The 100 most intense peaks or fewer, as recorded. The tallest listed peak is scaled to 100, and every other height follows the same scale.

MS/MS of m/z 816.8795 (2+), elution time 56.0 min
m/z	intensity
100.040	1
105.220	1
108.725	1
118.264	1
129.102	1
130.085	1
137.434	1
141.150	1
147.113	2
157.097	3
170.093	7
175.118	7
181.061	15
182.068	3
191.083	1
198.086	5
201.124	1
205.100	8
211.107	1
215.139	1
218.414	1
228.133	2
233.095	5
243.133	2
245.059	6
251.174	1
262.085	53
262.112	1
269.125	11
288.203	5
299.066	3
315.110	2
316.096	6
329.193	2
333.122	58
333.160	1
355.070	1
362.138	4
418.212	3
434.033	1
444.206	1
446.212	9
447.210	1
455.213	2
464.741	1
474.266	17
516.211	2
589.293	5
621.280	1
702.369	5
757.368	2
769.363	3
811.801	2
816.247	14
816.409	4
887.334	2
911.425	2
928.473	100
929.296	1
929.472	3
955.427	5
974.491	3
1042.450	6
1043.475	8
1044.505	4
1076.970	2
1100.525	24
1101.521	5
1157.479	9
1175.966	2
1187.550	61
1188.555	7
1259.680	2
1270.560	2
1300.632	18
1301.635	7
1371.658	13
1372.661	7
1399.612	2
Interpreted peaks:
y8 928.473
y11 1187.550
b3 333.122
b2 262.085
y10 1100.525
y12 1300.632
y4 474.266
y13 1371.658
b3-CH4SO 269.125
y11 13C 1188.555
y12 13C 1301.635
y13 13C 1372.661
y1 175.118
b3-NH3 316.096
b2-NH3 245.059
y2 288.203
y6 702.369
b2-CH4SO 198.086
y5 589.293
y10 13C 1101.521
y8 13C 929.472
b5-NH3 516.211
int(EL) 243.133
b3-H2O 315.110
int(DPEL) 455.213
int(EL-CO) 215.139
y8^2 464.741
int(LS) 201.124
Interpretation: NM(+15.99)ALSGDPELDGEIR, probability 99%
Chemical formula: C66H109N19O27S
Theoretical neutral mass: 1631.7461 Da
Error: -1.0 ppm
Intensity explained: 73%
Bonds covered: 10 of 14
Protein match: AT28824p (Pgm2a, Q86NU8)
Residues: 33-47
Precursor neutral mass: 1631.744 Da
Order taken from the database: N1-M2, G6-D7, P8-E9, G12-E13

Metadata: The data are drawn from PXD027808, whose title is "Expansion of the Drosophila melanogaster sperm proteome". Source species: Drosophila melanogaster. Sperm in LDS buffer with reducing agent, 1D SDS-PAGE, in-gel trypsin digestion; nano C18 EASY-spray column, 120 min acetonitrile gradient; Q Exactive, data-dependent Top 20 MS/MS. Sample details: strain: w1118; material: sperm from seminal vesicles; time: 7 days old; medium: cornmeal medium. The peptides result from digestion with trypsin. Acquisition was done on Q Exactive.